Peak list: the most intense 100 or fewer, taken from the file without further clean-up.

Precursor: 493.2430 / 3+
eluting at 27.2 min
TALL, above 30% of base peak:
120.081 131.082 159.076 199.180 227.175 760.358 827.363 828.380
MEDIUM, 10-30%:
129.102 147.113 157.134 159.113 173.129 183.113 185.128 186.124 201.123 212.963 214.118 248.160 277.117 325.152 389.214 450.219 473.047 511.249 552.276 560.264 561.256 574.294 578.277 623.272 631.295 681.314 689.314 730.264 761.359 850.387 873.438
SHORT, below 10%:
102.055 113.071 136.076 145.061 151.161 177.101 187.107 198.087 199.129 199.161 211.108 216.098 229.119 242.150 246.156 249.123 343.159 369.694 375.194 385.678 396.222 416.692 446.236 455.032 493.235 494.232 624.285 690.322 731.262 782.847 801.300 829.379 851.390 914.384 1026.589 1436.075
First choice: EVNVSVGSQQSDTK - very strong, 99%
Mods: none
Precursor error: +1.1 ppm
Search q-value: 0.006
From protein: Lipopolysaccharide-responsive and beige-like anchor protein (LRBA, A0A3Q1MGD3)
Location: 965-978
Neutral mass: 1476.707 Da
Fragment annotation: y1 147.113; y2 248.160; y4 450.219; y5 578.277; y8 850.387; b2 229.119; b3 343.159; y1-H2O 129.102; y5-H2O 560.264; y5-NH3 561.256; y6-NH3 689.314; y8-H2O 2+ 416.692; b2-H2O 211.108; b3-H2O 325.152; b5-H2O 511.249; a1 102.055; a2 201.123; y6-NH3 iso1 690.322; y8 iso1 851.390
Probably mixed in: LLADQAEAR (2+), giving b2 227.175; y2 246.156; y4 446.236; y5 574.294; y7 760.358; y8 873.438

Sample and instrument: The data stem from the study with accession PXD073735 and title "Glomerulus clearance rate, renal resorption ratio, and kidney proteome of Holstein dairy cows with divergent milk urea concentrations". The origin of the sample is Bos taurus. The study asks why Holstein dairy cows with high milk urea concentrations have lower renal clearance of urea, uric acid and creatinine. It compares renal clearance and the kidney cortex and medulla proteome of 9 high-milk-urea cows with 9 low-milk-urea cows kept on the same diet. Conditions of this sample: strain: German Holstein; material: kidney cortex and medulla; medium: total mixed ration, 15% crude protein. The digest was prepared with trypsin. Instrument used: Q Exactive HF.